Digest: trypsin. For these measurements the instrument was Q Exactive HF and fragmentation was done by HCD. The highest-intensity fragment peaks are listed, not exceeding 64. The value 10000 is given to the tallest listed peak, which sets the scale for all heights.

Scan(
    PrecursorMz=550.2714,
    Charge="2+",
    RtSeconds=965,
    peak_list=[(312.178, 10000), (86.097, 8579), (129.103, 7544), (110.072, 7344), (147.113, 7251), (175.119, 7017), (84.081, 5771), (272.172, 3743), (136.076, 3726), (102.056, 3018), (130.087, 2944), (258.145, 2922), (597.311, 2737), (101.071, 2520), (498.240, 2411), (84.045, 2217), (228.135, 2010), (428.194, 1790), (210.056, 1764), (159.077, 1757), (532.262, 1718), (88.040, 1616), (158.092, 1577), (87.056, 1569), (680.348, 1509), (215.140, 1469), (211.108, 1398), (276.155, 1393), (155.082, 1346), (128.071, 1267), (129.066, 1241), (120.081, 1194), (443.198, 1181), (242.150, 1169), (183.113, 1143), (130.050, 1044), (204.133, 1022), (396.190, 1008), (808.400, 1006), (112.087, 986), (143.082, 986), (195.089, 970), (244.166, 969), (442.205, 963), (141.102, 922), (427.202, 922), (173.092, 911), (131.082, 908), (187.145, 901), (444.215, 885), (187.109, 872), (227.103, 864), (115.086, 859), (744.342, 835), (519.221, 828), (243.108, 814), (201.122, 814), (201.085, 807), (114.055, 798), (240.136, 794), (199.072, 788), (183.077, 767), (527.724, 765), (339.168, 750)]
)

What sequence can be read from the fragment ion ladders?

Converting the precursor at m/z 550.2714 (2+) to neutral mass gives 1098.528 Da.

y series | from C-terminus | start H2O + H+ (19.018):
y1 175.119: +156.101 = R
y2 312.178: +137.059 = H
y3 427.202: +115.024 = D
y4 498.240: +71.038 = A
y5 597.311: +99.071 = V
y6 744.342: +147.031 = M(+15.99)
Gap from the last y ion to MH+: 355.19 = residues not identified by this step

Partial sequence: [355.19]M[Oxidation]VADHR.

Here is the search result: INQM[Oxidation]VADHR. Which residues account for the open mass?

INQ accounts for the 355.19 gap (calc. 355.186).
Whole peptide: calculated 1098.524 Da, measured 1098.528.

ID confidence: 0.99
Ions assigned: 84.05: imm Q-NH3, 86.10: imm L/I, 87.06: imm N, 88.04: imm D, 101.07: imm Q, 110.07: imm H, 112.09: imm R-NH3, 158.09: y1-NH3, 175.12: y1, 211.11: b2-NH3, 228.14: b2, 312.18: y2, 339.17: b3-NH3, 427.20: y3, 428.19: y7-NH3 2+, 498.24: y4, 597.31: y5, 680.35: y6-CH4SO, 744.34: y6, 808.40: y7-CH4SO